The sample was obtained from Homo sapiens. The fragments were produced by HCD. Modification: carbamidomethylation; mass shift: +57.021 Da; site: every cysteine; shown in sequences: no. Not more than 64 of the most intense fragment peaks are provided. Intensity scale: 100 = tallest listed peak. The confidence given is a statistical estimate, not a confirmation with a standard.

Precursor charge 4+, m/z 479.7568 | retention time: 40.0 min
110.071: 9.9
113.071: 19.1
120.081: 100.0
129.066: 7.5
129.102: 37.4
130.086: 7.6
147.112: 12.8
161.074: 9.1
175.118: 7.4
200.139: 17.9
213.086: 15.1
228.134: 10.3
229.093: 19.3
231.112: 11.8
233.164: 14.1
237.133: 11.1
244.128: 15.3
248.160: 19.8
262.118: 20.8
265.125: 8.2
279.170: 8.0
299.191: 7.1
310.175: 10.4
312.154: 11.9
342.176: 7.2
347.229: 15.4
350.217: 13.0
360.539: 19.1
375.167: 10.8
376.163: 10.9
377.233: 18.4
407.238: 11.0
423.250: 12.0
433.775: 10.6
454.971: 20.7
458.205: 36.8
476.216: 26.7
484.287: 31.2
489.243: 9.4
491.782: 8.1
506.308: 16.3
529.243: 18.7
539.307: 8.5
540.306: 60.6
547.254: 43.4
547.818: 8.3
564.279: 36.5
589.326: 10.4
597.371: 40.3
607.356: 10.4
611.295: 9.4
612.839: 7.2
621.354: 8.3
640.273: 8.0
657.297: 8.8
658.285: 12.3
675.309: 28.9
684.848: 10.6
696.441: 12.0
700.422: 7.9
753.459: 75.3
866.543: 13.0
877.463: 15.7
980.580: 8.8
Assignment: KDMTAQFNNLGVLHVTK, probability 99%
Chemical formula: C84H138N24O25S
Explained intensity: 69%
Bond coverage: 15 of 16
Protein's organism: Homo sapiens
Measured neutral mass: 1914.998 Da
Order not shown by the fragments: K1-D2
Peak identities:
110.071: 9.9 (imm. H)
113.071: 19.1 (?)
120.081: 100.0 (imm. F)
129.066: 7.5 (?)
129.102: 37.4 (y1-H2O)
130.086: 7.6 (y1-NH3)
147.112: 12.8 (y1)
161.074: 9.1 (?)
175.118: 7.4 (?)
200.139: 17.9 (NL-CO internal)
213.086: 15.1 (?)
228.134: 10.3 (NL internal)
229.093: 19.3 (NN internal)
231.112: 11.8 (?)
233.164: 14.1 (?)
237.133: 11.1 (HV internal)
244.128: 15.3 (b2)
248.160: 19.8 (y2)
262.118: 20.8 (FN internal)
265.125: 8.2 (b5-H2O^2)
279.170: 8.0 (?)
299.191: 7.1 (y5^2)
310.175: 10.4 (?)
312.154: 11.9 (?)
342.176: 7.2 (NNL internal)
347.229: 15.4 (y3)
350.217: 13.0 (VLH internal)
360.539: 19.1 (?)
375.167: 10.8 (b3)
376.163: 10.9 (FNN internal)
377.233: 18.4 (y7^2)
407.238: 11.0 (GVLH internal)
423.250: 12.0 (?)
433.775: 10.6 (y8^2)
454.971: 20.7 (?)
458.205: 36.8 (b4-H2O)
476.216: 26.7 (b4)
484.287: 31.2 (y4)
489.243: 9.4 (FNNL internal)
491.782: 8.1 (?)
506.308: 16.3 (?)
529.243: 18.7 (b5-H2O)
539.307: 8.5 (y10-NH3^2)
540.306: 60.6 (?)
547.254: 43.4 (b5)
547.818: 8.3 (y10^2)
564.279: 36.5 (?)
589.326: 10.4 (?)
597.371: 40.3 (y5)
607.356: 10.4 (?)
611.295: 9.4 (?)
612.839: 7.2 (y11-NH3^2)
621.354: 8.3 (y11^2)
640.273: 8.0 (?)
657.297: 8.8 (b6-H2O)
658.285: 12.3 (b6-NH3)
675.309: 28.9 (b6)
684.848: 10.6 (?)
696.441: 12.0 (y6)
700.422: 7.9 (?)
753.459: 75.3 (y7)
866.543: 13.0 (y8)
877.463: 15.7 (?)
980.580: 8.8 (y9)